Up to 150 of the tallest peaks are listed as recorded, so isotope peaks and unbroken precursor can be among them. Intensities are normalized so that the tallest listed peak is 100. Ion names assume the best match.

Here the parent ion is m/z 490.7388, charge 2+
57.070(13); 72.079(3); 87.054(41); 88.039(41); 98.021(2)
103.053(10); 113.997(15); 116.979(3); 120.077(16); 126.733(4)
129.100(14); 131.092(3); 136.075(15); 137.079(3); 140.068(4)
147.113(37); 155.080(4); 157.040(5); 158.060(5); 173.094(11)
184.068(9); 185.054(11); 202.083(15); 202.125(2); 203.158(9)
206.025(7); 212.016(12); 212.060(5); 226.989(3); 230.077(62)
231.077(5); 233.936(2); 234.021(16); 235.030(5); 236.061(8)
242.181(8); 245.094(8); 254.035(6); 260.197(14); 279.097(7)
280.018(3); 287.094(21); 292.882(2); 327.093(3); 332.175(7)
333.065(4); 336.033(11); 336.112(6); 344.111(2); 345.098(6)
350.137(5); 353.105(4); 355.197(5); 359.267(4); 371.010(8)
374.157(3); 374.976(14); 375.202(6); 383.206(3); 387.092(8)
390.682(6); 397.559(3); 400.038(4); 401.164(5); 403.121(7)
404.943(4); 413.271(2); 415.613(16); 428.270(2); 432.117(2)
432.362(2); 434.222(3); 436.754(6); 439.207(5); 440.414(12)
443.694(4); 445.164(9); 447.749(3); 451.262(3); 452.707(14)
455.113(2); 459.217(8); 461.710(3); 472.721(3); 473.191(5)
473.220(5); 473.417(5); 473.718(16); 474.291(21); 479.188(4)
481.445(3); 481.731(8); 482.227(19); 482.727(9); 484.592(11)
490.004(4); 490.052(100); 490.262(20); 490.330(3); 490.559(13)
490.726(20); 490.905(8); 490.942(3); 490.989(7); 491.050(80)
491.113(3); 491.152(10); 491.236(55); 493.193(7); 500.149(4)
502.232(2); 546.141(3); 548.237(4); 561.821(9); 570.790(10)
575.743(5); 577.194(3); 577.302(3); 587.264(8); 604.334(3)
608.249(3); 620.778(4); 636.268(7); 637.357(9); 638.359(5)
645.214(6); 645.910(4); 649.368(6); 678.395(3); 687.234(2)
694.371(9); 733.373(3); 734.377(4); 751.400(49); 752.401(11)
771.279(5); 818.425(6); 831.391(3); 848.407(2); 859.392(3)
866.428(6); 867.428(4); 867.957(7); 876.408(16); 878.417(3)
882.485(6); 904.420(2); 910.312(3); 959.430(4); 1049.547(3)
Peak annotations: 147.113 (y1), 260.197 (y2), 359.267 (y3), 474.291 (y4), 637.357 (y5), 694.371 (y6), 751.400 (y7), 866.428 (y8), 230.077 (b2), 734.377 (y7-NH3), 848.407 (y8-H2O), 327.093 (b4-NH3), 87.054 (a1), 202.083 (a2), 481.731 (prec-H2O^2), 482.227 (prec-NH3^2), 72.079 (V immonium), 88.039 (D immonium), 136.075 (Y immonium), 137.079 (Y immonium+i), 482.727 (prec-NH3^2+i), 638.359 (y5+i), 752.401 (y7+i), 867.428 (y8+i)
Proposed peptides:
#1 NDGGYDVIK - firm
Mods: none | Chemical formula: C42H65N11O16 | Monoisotopic mass: 979.4611 Da | Precursor error: +2.0 ppm | Explained intensity: 28% | Bond coverage: 8 of 8 | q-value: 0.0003 | Source protein: Glutamine synthetase (L484_004957, W9SA98) | Protein positions: 259-267

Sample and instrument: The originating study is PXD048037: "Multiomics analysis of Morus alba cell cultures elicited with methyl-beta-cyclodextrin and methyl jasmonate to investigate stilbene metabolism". Species sampled: Morus alba. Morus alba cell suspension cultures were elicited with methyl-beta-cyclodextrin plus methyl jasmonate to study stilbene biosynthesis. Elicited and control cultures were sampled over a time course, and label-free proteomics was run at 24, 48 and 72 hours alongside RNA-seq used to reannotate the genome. Sample details: material: suspension culture cells; extract: total protein, phenol extraction, tryptic digest. Protease for the digest: trypsin. Setup: 6550 iFunnel Q-TOF LC/MS, CID.